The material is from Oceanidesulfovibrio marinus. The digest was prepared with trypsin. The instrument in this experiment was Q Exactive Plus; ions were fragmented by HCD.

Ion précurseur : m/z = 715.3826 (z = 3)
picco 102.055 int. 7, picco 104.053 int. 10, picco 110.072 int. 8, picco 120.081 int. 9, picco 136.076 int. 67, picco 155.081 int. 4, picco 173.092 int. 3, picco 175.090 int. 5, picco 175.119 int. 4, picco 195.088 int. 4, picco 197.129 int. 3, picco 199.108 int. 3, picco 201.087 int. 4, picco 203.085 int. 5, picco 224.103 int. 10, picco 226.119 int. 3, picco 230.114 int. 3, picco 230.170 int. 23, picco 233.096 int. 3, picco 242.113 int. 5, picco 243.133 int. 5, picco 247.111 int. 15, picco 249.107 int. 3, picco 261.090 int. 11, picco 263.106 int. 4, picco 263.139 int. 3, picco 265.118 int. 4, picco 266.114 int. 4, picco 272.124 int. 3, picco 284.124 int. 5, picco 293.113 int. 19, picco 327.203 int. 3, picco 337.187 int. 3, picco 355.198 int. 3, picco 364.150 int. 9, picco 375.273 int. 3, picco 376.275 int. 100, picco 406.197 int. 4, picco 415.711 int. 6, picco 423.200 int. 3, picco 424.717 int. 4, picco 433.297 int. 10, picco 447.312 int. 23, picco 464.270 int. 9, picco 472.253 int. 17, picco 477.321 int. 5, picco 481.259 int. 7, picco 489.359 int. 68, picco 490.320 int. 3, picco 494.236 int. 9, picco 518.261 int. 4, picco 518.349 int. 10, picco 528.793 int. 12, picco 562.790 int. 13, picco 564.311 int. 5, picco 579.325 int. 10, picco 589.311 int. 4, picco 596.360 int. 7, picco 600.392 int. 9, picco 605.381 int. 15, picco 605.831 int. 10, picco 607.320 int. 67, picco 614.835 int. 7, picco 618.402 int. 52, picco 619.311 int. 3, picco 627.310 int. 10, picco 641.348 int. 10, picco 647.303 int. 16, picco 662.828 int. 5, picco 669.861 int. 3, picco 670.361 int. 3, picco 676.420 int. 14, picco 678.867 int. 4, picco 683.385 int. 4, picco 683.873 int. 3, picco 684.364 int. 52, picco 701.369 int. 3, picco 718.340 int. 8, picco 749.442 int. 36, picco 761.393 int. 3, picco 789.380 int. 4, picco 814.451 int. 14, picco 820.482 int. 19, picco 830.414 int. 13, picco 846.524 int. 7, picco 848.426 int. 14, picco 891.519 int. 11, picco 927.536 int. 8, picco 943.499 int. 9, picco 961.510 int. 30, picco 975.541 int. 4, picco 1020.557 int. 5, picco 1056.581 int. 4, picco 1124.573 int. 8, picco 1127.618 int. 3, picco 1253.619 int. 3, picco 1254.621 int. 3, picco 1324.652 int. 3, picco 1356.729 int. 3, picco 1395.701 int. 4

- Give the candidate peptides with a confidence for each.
  HGIDALPGSLYEAAMELK[TMT6plex]
Confidence: 99%
Other contenders: -

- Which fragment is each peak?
  102.055: immonium E; 104.053: immonium M; 110.072: immonium H; 136.076: immonium Y; 155.081: internal-PG; 173.092: internal-EA-CO; 175.090: internal-AM-CO; 195.088: b2; 201.087: internal-EA; 203.085: internal-AM; 224.103: internal-PGS-H2O; 230.170: intact tag; 233.096: internal-ME-CO; 242.113: internal-PGS; 243.133: internal-EL; 261.090: internal-ME; 265.118: internal-YE-CO; 272.124: internal-EAA; 293.113: internal-YE; 355.198: internal-LPGS; 364.150: internal-YEA; 376.275: y1; 406.197: internal-LYE; 415.711: b9-H2O(2+); 423.200: b4; 424.717: b9(2+); 472.253: b10-H2O(2+); 481.259: b10(2+); 489.359: y2; 494.236: b5; 518.261: internal-PGSLY; 562.790: b11(2+); 579.325: a6; 589.311: b6-H2O; 600.392: y3-H2O; 607.320: b6; 618.402: y3; 627.310: b12(2+); 647.303: internal-PGSLYE; 662.828: b13(2+); 749.442: y4; 761.393: b8; 820.482: y5; 830.414: b9-H2O; 848.426: b9; 891.519: y6; 943.499: b10-H2O; 961.510: b10; 1020.557: y7; 1124.573: b11; 1253.619: b12; 1254.621: b12+i; 1324.652: b13; 1395.701: b14

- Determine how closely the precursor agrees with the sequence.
  Referenced to the computed m/z of 715.3802, the error is +3.4 ppm.

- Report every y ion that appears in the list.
  y1, y2, y3, y4, y5, y6 and y7.

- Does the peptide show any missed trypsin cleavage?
  It has none.